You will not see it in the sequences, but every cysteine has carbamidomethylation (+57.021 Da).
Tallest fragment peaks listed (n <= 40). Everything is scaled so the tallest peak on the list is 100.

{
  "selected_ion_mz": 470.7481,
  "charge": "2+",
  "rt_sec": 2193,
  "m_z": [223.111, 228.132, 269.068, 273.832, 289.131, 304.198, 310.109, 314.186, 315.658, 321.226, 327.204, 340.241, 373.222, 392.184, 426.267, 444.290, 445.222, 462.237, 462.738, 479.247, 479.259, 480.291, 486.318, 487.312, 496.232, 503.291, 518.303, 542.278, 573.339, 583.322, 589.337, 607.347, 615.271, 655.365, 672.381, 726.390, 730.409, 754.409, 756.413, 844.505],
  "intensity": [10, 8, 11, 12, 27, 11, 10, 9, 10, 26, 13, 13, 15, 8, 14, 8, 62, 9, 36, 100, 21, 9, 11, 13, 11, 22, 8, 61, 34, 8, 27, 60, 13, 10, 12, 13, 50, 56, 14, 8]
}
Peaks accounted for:
* 479.247 = y4
* 607.347 = y5 +K
* 754.409 = y6 +F
* 672.381 = b5
* 589.337 = y5-H2O
* 445.222 = b3-NH3
* 542.278 = b4-NH3
* 655.365 = b5-NH3
* 462.237 = precursor-NH3++
* 373.222 = int(FKP)
Call: WFKPISY, 0.95
PTMs: none
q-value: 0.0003
Species: Caulobacter vibrioides
Measured neutral mass: 939.482 Da
Specificity: one end was not made by the enzyme
Residues whose order the peaks leave open: P4-I5, S6-Y7

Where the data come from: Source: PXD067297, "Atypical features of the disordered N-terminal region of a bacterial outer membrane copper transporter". The sample is from Caulobacter vibrioides NA1000. Caulobacter vibrioides strains with mutated or truncated PcoB (outer membrane copper transporter) and PcoA were compared by proteomics of periplasmic/outer membrane fractions. The study asks how the PcoB N-terminal domain affects PcoA and PcoB abundance and stability. Experimental condition: strain: NA1000; medium: PYE. The peptides result from digestion with trypsin. The instrument in this experiment was timsTOF Pro.